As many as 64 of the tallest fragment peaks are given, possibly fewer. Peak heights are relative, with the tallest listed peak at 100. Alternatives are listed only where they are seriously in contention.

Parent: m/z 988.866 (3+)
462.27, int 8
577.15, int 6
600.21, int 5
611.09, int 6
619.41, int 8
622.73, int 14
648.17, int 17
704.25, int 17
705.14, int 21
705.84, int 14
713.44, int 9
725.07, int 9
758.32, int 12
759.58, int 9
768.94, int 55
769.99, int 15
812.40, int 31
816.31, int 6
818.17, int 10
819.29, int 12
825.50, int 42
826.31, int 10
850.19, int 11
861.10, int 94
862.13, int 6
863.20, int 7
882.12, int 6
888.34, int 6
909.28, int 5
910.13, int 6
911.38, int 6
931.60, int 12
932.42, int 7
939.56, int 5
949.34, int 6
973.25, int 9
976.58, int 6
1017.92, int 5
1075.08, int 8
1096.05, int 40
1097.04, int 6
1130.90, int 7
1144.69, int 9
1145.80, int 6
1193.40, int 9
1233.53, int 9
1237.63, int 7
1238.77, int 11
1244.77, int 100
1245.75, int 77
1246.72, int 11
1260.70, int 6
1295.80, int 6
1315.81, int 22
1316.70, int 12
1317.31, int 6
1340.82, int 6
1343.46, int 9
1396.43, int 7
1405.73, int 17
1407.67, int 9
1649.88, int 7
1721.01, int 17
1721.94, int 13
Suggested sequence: [+229.1629]-VASLLVDM[+15.9949]YGLELAPSELIQDSISR
Chance of being right: 0.99
Modified residues: a TMT 6/10/11-plex tag on the N-terminus and oxidation on M8
Monoisotopic mass: 2963.5728 Da
Explained intensity: 59%
Cleavages seen: 12 of 24
Source protein: Eukaryotic translation initiation factor 4G (PAPYR_1561, A0ABQ8URW8)
Residues: 1043-1067
Explained peaks: 462.27 y4, 619.41 b9(2+), 648.17 b10(2+), 713.44 b5, 768.94 b12(2+), 812.40 b6, 825.50 b13(2+), 861.10 b14(2+), 931.60 y8, 932.42 y8 iso1, 1017.92 b17(2+), 1130.90 b19(2+), 1237.63 b9, 1244.77 y11, 1245.75 y11 iso1, 1295.80 b22(2+), 1315.81 y12, 1316.70 y12 iso1, 1343.46 b23-H2O(2+), 1407.67 b11, 1649.88 b13, 1721.01 b14, 1721.94 b14 iso1

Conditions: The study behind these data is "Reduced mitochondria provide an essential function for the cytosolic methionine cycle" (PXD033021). Sample from Paratrimastix pyriformis. Protease used: trypsin. Acquisition: CID on Orbitrap Fusion. Expect fragment mass errors of up to 0.5 m/z.